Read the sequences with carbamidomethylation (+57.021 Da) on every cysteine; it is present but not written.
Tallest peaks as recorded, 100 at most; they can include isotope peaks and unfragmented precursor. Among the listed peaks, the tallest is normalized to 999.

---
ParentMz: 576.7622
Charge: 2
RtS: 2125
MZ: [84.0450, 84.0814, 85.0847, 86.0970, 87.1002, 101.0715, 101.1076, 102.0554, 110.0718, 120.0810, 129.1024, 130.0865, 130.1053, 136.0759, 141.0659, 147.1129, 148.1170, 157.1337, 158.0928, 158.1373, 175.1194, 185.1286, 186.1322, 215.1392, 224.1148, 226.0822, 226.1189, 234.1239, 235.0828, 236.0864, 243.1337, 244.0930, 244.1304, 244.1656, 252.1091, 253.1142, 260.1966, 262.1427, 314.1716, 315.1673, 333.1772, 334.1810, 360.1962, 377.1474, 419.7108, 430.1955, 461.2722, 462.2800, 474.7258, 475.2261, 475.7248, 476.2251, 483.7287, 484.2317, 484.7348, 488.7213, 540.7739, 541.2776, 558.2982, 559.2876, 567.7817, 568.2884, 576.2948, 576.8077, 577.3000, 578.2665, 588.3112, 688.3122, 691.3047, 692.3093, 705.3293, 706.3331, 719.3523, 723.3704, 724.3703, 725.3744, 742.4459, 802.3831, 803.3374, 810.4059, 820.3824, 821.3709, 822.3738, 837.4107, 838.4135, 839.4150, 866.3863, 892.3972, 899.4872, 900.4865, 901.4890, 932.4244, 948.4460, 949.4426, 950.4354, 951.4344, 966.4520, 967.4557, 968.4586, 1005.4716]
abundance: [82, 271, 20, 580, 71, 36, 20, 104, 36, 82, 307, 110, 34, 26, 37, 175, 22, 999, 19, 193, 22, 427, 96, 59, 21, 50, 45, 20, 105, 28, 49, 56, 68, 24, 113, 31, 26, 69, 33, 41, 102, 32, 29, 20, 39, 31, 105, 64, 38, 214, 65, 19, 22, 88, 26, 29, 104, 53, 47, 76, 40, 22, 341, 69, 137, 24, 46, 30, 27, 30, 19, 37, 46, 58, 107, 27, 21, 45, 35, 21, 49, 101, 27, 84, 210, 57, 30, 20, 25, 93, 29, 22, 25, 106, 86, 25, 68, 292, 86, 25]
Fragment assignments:
y1 +R	175.1194
y3 +NA	360.1962
y4 +D	475.2261
y5 +L	588.3112
y6 +M	719.3523
y7 +M(+15.99)	866.3863
y1-NH3	158.0928
y7-CH4SO	802.3831
y8-H2O++	488.7213
b2-H2O	141.0659
imm. Q-NH3	84.0450
imm. L/I	86.0970
imm. Q	101.0715
imm. L/I iso1	87.1002
y4 iso1	476.2251
Best hit: GTQM(+15.99)MLDNAR
Chance of being right: 0.98
Modified residues: oxidation on M4
Precursor mass error: +3.1 ppm
Matched intensity: 15%
Species: Segatella baroniae
Order not shown by the fragments: G1-Q3, N8-A9
Further peaks fit a co-eluting peptide: ALENFDKADK, charge 2, m/z 575.79; its peaks: y1 147.1129, b2 185.1286, b3 314.1716, y3 333.1772, y4 461.2722, y5 576.2948, y6 723.3704, y7 837.4107, y8 966.4520

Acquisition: Sample origin: Segatella baroniae B14. Sample details: strain: B14; material: cells; medium: M2-B. Digested with trypsin. The mass spectrometer used was Q Exactive HF, with HCD as the fragmentation method.